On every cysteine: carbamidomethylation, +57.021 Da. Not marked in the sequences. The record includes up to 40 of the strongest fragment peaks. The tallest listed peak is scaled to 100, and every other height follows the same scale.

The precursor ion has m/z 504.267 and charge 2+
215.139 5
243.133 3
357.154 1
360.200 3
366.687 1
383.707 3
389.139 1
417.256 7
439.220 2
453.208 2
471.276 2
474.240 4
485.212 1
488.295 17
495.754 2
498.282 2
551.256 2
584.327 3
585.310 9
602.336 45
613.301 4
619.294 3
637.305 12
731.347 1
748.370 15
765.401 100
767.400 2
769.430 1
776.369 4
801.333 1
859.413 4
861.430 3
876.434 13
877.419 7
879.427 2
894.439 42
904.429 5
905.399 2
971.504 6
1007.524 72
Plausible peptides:
1) LEYNANRK - 0.99
Theoretical neutral mass: 1006.5196 Da
Backbone bonds with an ion: 6 of 7
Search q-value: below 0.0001
Stretches of unproven order: N6-R7
Ion assignments:
| m/z | ion |
|---|---|
| 765.401 | y6 |
| 1007.524 | p |
| 602.336 | y5 |
| 894.439 | y7 |
| 488.295 | y4 |
| 748.370 | y6-NH3 |
| 876.434 | y7-H2O |
| 585.310 | y5-NH3 |
| 877.419 | y7-NH3 |
| 417.256 | y3 |
| 215.139 | a2 |
| 861.430 | b7 |
| 243.133 | b2 |
| 495.754 | p-NH3^2+ |

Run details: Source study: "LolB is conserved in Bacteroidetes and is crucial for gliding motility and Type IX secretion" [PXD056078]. This sample is of Flavobacterium johnsoniae origin. Proteolysis was carried out with trypsin. The spectra were recorded on timsTOF Pro.